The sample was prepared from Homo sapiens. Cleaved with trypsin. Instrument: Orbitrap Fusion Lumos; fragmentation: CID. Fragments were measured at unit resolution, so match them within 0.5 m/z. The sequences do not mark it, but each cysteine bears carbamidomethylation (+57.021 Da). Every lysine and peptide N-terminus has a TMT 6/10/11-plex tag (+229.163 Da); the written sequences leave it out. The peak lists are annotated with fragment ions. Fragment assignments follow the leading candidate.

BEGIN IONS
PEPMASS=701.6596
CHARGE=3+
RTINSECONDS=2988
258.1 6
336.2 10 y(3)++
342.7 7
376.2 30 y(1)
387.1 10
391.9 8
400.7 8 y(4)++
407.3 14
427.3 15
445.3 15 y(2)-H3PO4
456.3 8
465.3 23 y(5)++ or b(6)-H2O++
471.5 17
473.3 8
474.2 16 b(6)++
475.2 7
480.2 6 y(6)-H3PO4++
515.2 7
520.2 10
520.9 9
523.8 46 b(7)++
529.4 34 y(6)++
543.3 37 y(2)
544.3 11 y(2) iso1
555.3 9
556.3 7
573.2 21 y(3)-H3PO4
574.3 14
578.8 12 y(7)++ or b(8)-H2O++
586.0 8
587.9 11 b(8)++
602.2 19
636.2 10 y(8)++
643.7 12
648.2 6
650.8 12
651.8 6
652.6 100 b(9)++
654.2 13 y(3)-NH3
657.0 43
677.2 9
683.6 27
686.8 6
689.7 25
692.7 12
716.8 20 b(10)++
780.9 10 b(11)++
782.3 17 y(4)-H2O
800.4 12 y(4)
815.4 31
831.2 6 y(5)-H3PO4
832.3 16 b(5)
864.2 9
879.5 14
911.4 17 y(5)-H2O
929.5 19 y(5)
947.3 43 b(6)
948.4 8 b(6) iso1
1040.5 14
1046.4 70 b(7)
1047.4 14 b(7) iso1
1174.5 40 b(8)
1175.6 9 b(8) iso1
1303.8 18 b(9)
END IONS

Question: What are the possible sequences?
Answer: MNVEEDVQEEQS(+79.97)K, 0.99

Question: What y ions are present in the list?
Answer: y1, y2, y3, y4, y5, y6 and y8.

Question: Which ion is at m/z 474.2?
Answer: At m/z 474.2 the ion is b(6)++, which denotes the first 6 residues (MNVEED), charge 2+.

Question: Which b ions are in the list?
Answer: b5, b6, b7, b8, b9, b10 and b11.